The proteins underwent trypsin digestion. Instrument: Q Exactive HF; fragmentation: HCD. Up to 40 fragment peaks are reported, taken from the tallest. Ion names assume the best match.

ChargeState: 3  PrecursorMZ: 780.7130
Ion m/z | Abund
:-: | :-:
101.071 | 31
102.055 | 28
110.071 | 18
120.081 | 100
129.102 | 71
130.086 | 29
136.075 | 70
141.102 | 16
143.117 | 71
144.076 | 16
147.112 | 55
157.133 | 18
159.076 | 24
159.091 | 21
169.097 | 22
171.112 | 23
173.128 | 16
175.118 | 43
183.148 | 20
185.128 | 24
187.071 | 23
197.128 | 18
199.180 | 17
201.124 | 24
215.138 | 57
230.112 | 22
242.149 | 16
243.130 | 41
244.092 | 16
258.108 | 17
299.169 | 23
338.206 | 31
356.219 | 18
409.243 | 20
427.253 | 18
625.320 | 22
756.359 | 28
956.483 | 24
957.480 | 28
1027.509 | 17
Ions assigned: 102.055 a1, 129.102 y1-18, 130.086 y1-17, 136.075 imm(Y), 147.112 y1, 215.138 a2, 230.112 internal-GTA, 242.149 internal-AVA, 243.130 b2, 244.092 internal-DAG, 258.108 internal-AAD, 338.206 b3-18, 356.219 b3, 409.243 b4-18, 427.253 b4, 625.320 y5, 756.359 y6, 956.483 y8, 957.480 y8 isotope, 1027.509 y9
Match: ELLAVAADAGDEGTASLMSDYIK [fairly confident, 90%]
Chemical formula: C100H162N24O38S; Monoisotopic mass: 2339.1203 Da; Explained intensity: 53%; Neutral mass: 2339.117 Da